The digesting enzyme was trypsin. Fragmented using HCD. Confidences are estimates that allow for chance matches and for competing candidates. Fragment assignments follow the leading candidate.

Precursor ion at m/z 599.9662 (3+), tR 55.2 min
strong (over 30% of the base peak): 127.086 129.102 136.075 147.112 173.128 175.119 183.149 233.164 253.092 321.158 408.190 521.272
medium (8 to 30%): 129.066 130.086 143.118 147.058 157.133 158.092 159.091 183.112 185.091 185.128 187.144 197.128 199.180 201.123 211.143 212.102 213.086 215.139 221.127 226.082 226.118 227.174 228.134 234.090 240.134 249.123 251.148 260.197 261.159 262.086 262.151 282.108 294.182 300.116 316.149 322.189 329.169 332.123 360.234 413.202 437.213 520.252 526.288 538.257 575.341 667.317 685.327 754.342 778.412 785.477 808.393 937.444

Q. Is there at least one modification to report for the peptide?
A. The answer is yes: propionamide on C15.

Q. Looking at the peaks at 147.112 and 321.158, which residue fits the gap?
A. With a residue mass of 174.046, cysteine (C) with propionamide matches the gap of 174.046.

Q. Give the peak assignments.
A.
y(1) +K 147.112
y(2) +C(+71.04) 321.158
y(3) +S 408.190
y(4) +L 521.272
y(7) +GSI 778.412
b(2) +AL 185.128
b(3) +H 322.189
b(4) +D 437.213
b(5) +T 538.257
b(6) +F 685.327
y(1)-18 129.102
y(1)-17 130.086
b(5)-18 520.252
b(6)-18 667.317
b(7)-18 754.342
a(2) 157.133

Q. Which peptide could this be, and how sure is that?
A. ALHDTFSTFGSILSC(+71.04)K (0.90)